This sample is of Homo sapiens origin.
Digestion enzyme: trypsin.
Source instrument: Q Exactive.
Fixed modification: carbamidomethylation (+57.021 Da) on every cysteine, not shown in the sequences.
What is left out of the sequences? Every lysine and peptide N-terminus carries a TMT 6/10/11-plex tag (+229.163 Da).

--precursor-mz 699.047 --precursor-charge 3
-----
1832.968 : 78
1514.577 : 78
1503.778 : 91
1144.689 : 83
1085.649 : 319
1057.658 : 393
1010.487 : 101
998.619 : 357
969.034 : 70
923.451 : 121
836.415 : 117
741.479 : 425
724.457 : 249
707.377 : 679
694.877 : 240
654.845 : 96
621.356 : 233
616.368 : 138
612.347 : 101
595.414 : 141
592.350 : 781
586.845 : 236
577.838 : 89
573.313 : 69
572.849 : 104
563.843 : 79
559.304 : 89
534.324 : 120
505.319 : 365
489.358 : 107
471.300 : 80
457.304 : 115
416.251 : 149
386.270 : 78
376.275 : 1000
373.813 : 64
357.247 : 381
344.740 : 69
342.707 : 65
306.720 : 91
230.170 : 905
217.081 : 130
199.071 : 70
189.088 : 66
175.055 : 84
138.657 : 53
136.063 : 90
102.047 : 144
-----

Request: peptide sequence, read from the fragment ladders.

Precursor: m/z 699.047; charge: 3+; neutral mass: 2094.119 Da.

y series, C-terminal residue first, counted from water plus a proton (19.018):
y1 376.275: +357.257 = K(+229.16)
y2 505.319: +129.044 = E
y3 592.350: +87.031 = S
y4 707.377: +115.027 = D
y5 836.415: +129.038 = E
y6 923.451: +87.036 = S
y7 1010.487: +87.036 = S
Gap from the last y ion to MH+: 1084.64 = a stretch that the mass alone does not identify

The b ladder begins at 1.007 (a proton) and is read from the N-terminus:
b1 386.270: +385.263 = R with the terminal +229.16
b? 741.479: +355.209 = a stretch that the mass alone does not identify
b? 998.619: +257.140 = possibly R + T (order not shown)
b? 1085.649: +87.030 = S
b? 1503.778: +418.129 = a stretch that the mass alone does not identify
Last b ion to whole peptide (MH+, less water): 573.34 = a stretch that the mass alone does not identify

What the steps support is R<gap 355.209><gap 257.140>SSSEDSEK; they leave the rest open.

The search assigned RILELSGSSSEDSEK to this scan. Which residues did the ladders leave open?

ILE accounts for the 355.209 gap (calc. 355.211).
LSG accounts for the 257.140 gap (calc. 257.138).
Peptide mass: 2094.121 Da (calculated).

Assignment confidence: firm
Fragment assignments:
* 189.088 = internal SE-CO
* 199.071 = internal SE-H2O
* 217.081 = internal SE
* 230.170 = whole tag
* 306.720 = b3(2+)
* 376.275 = y1
* 386.270 = b1
* 471.300 = b6(2+)
* 505.319 = y2
* 534.324 = b8-H2O(2+)
* 577.838 = b9-H2O(2+)
* 586.845 = b9(2+)
* 592.350 = y3
* 595.414 = b3-NH3
* 621.356 = b10-H2O(2+)
* 694.877 = b11(2+)
* 707.377 = y4
* 724.457 = b4-NH3
* 741.479 = b4
* 836.415 = y5
* 923.451 = y6
* 998.619 = b7
* 1010.487 = y7
* 1057.658 = a8
* 1085.649 = b8
* 1503.778 = b12